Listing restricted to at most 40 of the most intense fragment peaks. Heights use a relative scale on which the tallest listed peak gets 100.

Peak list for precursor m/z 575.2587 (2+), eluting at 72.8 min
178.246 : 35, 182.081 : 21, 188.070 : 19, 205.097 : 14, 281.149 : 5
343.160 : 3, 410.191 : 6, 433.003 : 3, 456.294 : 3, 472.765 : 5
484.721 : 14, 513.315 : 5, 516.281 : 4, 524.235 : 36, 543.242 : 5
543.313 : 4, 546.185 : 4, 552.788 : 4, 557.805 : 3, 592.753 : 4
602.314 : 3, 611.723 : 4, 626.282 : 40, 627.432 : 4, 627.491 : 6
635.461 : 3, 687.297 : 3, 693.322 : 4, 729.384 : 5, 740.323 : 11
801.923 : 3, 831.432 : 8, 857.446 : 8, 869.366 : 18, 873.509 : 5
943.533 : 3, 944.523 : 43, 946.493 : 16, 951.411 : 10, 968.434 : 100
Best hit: FSDLYNEVY
Conf.: confident
Competing matches: none found
Molecular formula: C54H72N10O18; Error: +0.2 ppm; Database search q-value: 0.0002; Organism: Homo sapiens
What each peak is:
178.246 : 35 = ?, 182.081 : 21 = y1, 188.070 : 19 = ?, 205.097 : 14 = ?, 281.149 : 5 = y2
343.160 : 3 = internal NEV, 410.191 : 6 = y3, 433.003 : 3 = ?, 456.294 : 3 = ?, 472.765 : 5 = ?
484.721 : 14 = ?, 513.315 : 5 = ?, 516.281 : 4 = ?, 524.235 : 36 = y4, 543.242 : 5 = ?
543.313 : 4 = ?, 546.185 : 4 = ?, 552.788 : 4 = ?, 557.805 : 3 = ?, 592.753 : 4 = ?
602.314 : 3 = ?, 611.723 : 4 = ?, 626.282 : 40 = b5, 627.432 : 4 = ?, 627.491 : 6 = ?
635.461 : 3 = ?, 687.297 : 3 = y5, 693.322 : 4 = ?, 729.384 : 5 = ?, 740.323 : 11 = b6
801.923 : 3 = ?, 831.432 : 8 = ?, 857.446 : 8 = ?, 869.366 : 18 = b7, 873.509 : 5 = ?
943.533 : 3 = ?, 944.523 : 43 = ?, 946.493 : 16 = ?, 951.411 : 10 = b8-NH3, 968.434 : 100 = b8

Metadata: The sample was sourced from Homo sapiens. Sample details: material: CD34-enriched hematopoietic progenitor cells from mobilized blood; clinical group: benign (no hematological malignancy); extract: HLA class I peptides (W6/32 immunoaffinity); method: nano-LC-MS/MS, Orbitrap Fusion Lumos, CID, positive. Protease digestion: not performed. Fragmentation used: CID.